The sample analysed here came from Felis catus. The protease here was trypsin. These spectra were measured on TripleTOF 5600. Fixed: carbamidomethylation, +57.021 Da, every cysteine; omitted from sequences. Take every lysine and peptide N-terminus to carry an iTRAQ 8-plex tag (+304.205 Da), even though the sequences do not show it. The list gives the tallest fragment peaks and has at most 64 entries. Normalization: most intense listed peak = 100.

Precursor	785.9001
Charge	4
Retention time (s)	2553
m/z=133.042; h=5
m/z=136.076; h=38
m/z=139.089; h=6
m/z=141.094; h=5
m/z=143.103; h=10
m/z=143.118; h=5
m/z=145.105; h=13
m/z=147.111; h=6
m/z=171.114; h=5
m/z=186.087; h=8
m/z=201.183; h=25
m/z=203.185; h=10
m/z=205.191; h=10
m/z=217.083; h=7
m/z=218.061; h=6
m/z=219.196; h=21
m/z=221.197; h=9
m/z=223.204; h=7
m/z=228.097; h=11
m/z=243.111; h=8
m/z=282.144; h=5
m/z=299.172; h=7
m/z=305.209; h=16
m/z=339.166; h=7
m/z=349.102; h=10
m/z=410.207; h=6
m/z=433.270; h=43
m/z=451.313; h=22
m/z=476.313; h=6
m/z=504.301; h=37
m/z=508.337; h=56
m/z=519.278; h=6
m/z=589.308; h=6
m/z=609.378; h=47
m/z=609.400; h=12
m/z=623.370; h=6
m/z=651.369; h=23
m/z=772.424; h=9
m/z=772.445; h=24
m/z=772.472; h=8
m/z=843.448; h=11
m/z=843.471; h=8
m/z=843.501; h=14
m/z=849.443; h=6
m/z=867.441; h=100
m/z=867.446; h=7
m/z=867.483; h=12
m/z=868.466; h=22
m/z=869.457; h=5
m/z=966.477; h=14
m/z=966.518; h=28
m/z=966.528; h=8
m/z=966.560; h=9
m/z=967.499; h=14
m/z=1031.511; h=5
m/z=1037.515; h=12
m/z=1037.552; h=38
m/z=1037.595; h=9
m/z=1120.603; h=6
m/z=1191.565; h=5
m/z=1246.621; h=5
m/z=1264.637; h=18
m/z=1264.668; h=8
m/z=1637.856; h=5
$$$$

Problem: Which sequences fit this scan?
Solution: QAFTDVATGSLGQGLGAACGMAYTGK (confidence 0.99)

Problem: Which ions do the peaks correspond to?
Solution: 451.313 y1+, 508.337 y2+, 609.378 y3+, 772.445 y4+, 843.501 y5+, 1191.565 y8+, 433.270 b1+, 504.301 b2+, 651.369 b3+, 867.446 b5+, 966.518 b6+, 1037.552 b7+, 1637.856 b14+, 849.443 b5-H2O+, 1120.603 b8-H2O+, 1264.637 b10-H2O+, 476.313 a2+, 623.370 a3+, 186.087 GQ internal, 299.172 LGQ internal, 133.042 Imm-C(cam), 136.076 Imm-Y, 305.209 tag ion